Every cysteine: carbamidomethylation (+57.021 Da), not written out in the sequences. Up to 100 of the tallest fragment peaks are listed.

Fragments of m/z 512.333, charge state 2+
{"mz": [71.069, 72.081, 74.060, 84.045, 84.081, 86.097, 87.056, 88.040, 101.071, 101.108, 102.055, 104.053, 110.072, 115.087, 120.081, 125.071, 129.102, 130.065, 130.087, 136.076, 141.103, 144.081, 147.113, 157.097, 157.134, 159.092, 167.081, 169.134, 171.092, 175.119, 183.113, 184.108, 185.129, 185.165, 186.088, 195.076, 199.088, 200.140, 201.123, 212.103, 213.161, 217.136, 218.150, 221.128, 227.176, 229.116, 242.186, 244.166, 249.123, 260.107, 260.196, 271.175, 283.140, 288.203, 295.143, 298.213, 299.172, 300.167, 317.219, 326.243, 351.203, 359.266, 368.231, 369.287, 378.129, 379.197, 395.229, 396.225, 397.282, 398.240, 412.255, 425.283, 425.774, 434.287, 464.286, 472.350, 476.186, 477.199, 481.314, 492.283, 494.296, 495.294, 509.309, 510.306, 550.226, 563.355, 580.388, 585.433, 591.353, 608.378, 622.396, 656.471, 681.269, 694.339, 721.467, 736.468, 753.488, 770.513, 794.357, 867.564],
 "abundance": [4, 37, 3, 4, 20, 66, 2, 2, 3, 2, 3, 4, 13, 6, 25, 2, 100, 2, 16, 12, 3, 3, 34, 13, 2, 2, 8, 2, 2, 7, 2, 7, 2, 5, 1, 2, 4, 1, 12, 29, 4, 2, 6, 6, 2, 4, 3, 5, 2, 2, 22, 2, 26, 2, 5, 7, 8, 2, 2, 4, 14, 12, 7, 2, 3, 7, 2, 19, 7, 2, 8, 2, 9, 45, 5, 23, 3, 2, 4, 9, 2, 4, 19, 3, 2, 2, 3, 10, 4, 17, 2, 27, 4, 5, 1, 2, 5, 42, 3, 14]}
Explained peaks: 129.102 = a2 | 86.097 = L/I immonium | 434.287 = y8(2+) | 770.513 = y7 | 72.081 = V immonium | 147.113 = y1 | 212.103 = int(PN) | 656.471 = y6 | 283.140 = int(PNA) | 472.350 = y4 | 260.196 = y2 | 84.081 = K-NH3 immonium | 396.225 = int(PNAI) | 509.309 = int(PNAIL) | 608.378 = int(PNAILV) | 130.087 = y1-NH3 | 867.564 = y8 | 157.097 = b2 | 359.266 = y3 | 585.433 = y5 | 425.774 = y8-NH3(2+) | 299.172 = int(NAI) | 412.255 = int(NAIL) | 184.108 = int(PN-CO) | 397.282 = int(AILV) | 298.213 = int(AIL) | 753.488 = y7-NH3 | 185.165 = int(LV-CO) | 326.243 = int(ILV) | 213.161 = int(LV) | 242.186 = y2-H2O | 87.056 = N immonium | 227.176 = int(IL) | 157.134 = int(AI-CO) | 185.129 = int(AI) | 101.108 = K immonium | 186.088 = int(NA)
Leading candidate: GVPNAILVLK - very strong, 99%
Molecular formula: C48H86N12O12 | Intensity explained: 71% | Backbone bonds with an ion: 8 of 9 | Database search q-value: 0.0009 | Protein match: Ig-like domain-containing protein (M513_06933, A0A085M4S4) | Protein positions: 272-281 | Observed mass: 1022.651 Da

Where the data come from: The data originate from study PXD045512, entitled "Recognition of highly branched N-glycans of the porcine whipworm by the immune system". The material is from Trichuris suis. Proteolysis: trypsin. Spectra were acquired on Q Exactive.